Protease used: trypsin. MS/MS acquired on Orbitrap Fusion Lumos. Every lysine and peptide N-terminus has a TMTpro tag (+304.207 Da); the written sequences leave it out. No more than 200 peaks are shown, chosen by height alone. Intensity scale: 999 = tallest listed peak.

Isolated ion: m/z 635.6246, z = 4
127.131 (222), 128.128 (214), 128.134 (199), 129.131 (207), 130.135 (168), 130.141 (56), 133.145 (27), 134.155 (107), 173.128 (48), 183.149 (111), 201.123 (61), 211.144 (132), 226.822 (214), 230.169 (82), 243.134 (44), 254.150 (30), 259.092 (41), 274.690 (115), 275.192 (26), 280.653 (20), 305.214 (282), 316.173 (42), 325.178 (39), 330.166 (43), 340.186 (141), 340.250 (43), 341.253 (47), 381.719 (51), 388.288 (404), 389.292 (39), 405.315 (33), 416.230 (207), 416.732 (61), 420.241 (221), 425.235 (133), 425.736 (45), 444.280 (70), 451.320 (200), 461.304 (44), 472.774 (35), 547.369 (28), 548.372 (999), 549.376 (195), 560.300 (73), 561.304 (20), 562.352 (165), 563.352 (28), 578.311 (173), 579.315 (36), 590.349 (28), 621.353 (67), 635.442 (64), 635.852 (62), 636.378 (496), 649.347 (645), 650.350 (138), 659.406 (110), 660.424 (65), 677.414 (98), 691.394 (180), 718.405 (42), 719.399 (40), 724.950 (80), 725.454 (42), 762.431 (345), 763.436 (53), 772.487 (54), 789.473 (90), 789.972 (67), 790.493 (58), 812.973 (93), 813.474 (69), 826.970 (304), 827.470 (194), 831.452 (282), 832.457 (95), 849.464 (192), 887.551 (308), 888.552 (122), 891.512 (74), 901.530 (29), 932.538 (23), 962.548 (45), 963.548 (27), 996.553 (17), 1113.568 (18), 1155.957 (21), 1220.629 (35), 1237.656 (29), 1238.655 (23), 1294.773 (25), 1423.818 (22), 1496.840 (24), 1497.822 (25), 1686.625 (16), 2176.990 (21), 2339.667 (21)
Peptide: N[Deamidated]GTAISLEEKPLEPK (0.99)
Modifications: deamidation on N1
Chemical formula: C95[13C]21H194N20[15N]6O35
Intensity explained: 74%
Bond coverage: 13 of 14
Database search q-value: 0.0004
Stretches of unproven order: G2-T3
Ion assignments:
reporter ion	127.13
reporter ion	128.13
reporter ion	128.13
reporter ion	129.13
reporter ion	130.14
reporter ion	130.14
reporter ion	133.15
reporter ion	134.16
int(IS-CO)	173.13
int(PL-CO)	183.15
int(IS)	201.12
int(PL)	211.14
int(LE)	243.13
int(EE)	259.09
y2++	274.69
y2++ isotope	275.19
whole tag	305.21
int(SLE)	330.17
int(PLE)	340.19
b1+	420.24
y5++	444.28
y1+	451.32
y2+	548.37
y2+ isotope	549.38
b3-H2O+	560.30
b3-H2O+ isotope	561.30
int(EK)	562.35
int(EK) isotope	563.35
b3+	578.31
b3+ isotope	579.32
a4+	621.35
b4+	649.35
b4+ isotope	650.35
y3-H2O+	659.41
y6++	660.42
y3+	677.41
int(EEK)	691.39
y7++	724.95
y7++ isotope	725.45
b5+	762.43
b5+ isotope	763.44
y4-H2O+	772.49
y8++	789.47
y8++ isotope	789.97
y4+	790.49
b10++	826.97
b10++ isotope	827.47
b6-H2O+	831.45
b6-H2O+ isotope	832.46
b6+	849.46
y5+	887.55
y5+ isotope	888.55
b7+	962.55
b7+ isotope	963.55
b13++	996.55
b9+	1220.63